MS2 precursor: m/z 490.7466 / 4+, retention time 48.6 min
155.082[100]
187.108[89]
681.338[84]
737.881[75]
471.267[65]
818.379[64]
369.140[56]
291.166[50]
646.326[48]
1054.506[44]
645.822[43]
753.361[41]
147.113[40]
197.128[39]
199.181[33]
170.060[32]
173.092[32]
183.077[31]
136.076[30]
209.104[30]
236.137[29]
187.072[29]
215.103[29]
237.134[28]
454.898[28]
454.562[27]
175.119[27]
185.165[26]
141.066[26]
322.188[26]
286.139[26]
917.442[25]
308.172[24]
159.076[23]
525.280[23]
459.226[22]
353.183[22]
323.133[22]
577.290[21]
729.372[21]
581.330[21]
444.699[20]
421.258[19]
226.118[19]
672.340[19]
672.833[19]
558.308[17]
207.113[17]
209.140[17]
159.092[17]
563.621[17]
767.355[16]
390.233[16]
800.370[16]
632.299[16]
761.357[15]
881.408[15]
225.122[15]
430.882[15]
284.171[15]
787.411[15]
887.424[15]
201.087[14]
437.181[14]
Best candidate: EAADVLAHVHVGDTFNHK
Match confidence: 0.99
Mods: none; Monoisotopic mass: 1958.9599 Da; Mass error: -1.3 ppm; Share of listed intensity explained: 59%; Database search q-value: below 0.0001; Protein's organism: Paracoccus denitrificans; Measured neutral mass: 1958.957 Da; Order not shown by the fragments: E1-A2, T14-N16
Fragment matches: 187.108 -> int(DV-CO), 681.338 -> y12 2+, 737.881 -> y13 2+, 818.379 -> y7, 369.140 -> b4-H2O, 646.326 -> y5, 1054.506 -> y9, 645.822 -> y11 2+, 147.113 -> y1, 173.092 -> a2, 183.077 -> b2-H2O, 209.104 -> int(AH), 187.072 -> int(AD), 215.103 -> int(DV), 237.134 -> int(HV), 454.898 -> y12 3+ isotope, 454.562 -> y12 3+, 322.188 -> int(LAH), 286.139 -> int(ADV), 917.442 -> y8, 308.172 -> int(AHV), 159.076 -> int(AD-CO), 525.280 -> y14 3+, 459.226 -> y8 2+, 577.290 -> y10 2+, 729.372 -> y13-NH3 2+, 421.258 -> int(VLAH), 209.140 -> int(HV-CO), 563.621 -> y15 3+, 800.370 -> y7-H2O, 761.357 -> y6, 430.882 -> y11 3+, 284.171 -> y2, 787.411 -> y14 2+, 201.087 -> b2

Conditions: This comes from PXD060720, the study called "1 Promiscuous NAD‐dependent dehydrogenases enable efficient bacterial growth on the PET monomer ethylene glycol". Organism: Paracoccus denitrificans SD1. Experimental condition: material: cells. Proteins were proteolysed with trypsin. Precursors were fragmented using HCD; instrument: Orbitrap Exploris 480.